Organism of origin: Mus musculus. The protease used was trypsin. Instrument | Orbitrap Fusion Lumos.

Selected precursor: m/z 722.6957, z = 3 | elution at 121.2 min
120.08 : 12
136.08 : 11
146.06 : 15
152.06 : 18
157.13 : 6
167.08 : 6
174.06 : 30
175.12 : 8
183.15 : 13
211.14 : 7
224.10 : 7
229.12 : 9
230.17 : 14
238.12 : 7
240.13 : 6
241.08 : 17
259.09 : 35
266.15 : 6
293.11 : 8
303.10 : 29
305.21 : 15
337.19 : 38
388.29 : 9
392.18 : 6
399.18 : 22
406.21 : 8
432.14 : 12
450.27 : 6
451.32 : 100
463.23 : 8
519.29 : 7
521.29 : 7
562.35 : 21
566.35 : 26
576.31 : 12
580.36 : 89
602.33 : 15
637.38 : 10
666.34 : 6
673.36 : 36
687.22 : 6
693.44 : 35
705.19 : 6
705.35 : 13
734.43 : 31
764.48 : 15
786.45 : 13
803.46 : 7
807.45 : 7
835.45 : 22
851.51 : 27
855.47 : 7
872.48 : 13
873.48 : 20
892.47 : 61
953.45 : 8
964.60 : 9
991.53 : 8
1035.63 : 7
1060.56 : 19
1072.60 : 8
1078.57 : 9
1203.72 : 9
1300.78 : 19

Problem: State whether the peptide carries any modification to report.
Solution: Yes, the peptide carries acetylation on the N-terminus, phosphorylation on S7 and a TMTpro tag on K17.

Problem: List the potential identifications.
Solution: [Acetyl]-MEEPLGS[Phospho]PPAALSALEK[TMTpro]
Conf.: 99%
Other contenders: none

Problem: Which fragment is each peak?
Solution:
m/z 451.32: y1
m/z 580.36: y2
m/z 693.44: y3
m/z 764.48: y4
m/z 851.51: y5
m/z 964.60: y6
m/z 1035.63: y7
m/z 1203.72: y9
m/z 1300.78: y10
m/z 174.06: b1
m/z 303.10: b2
m/z 432.14: b3
m/z 562.35: y2-H2O
m/z 146.06: a1
m/z 240.13: PAA internal
m/z 266.15: PPA internal
m/z 337.19: PPAA internal
m/z 450.27: PPAAL internal
m/z 305.21: cleaved tag